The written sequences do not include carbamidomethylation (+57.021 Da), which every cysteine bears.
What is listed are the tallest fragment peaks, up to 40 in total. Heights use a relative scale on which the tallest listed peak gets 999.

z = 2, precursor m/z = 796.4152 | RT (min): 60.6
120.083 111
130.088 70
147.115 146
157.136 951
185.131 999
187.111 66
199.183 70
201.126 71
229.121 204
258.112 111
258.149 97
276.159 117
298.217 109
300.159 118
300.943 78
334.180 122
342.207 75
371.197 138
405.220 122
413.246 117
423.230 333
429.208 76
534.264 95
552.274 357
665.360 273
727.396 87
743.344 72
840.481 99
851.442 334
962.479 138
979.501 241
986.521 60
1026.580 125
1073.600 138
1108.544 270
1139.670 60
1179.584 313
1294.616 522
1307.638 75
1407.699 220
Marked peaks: {"147.115": "y1", "276.159": "y2", "423.230": "y3", "552.274": "y4", "665.360": "y5", "851.442": "y6", "979.501": "y7", "1108.544": "y8", "1179.584": "y9", "1294.616": "y10", "1407.699": "y11", "185.131": "b2", "298.217": "b3", "413.246": "b4", "130.088": "y1-17", "258.149": "y2-18", "405.220": "y3-18", "534.264": "y4-18", "962.479": "y7-17", "157.136": "a2", "201.126": "internal LD-28", "229.121": "internal LD", "258.112": "internal EQ", "300.159": "internal LDA", "342.207": "internal LLD", "429.208": "internal LDAE", "120.083": "imm(F)"}
Peptide call: ALLDAEQWLEFEK [very strong, 99%]
Mods: none; Elemental formula: C74H110N16O23; Monoisotopic mass: 1590.7930 Da; Matched intensity: 85%; Bonds covered: 11 of 12; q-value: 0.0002; Organism: Brochothrix thermosphacta; Precursor neutral mass: 1590.816 Da; Stretches of unproven order: A1-L2

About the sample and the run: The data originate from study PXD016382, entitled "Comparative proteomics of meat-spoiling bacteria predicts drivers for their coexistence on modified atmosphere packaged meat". Conditions of this sample: material: bacterial cells; medium: meat simulation medium; time: exponential growth phase. Digestion was done with trypsin. Mass spectrometer Q Exactive HF-X, fragmentation HCD.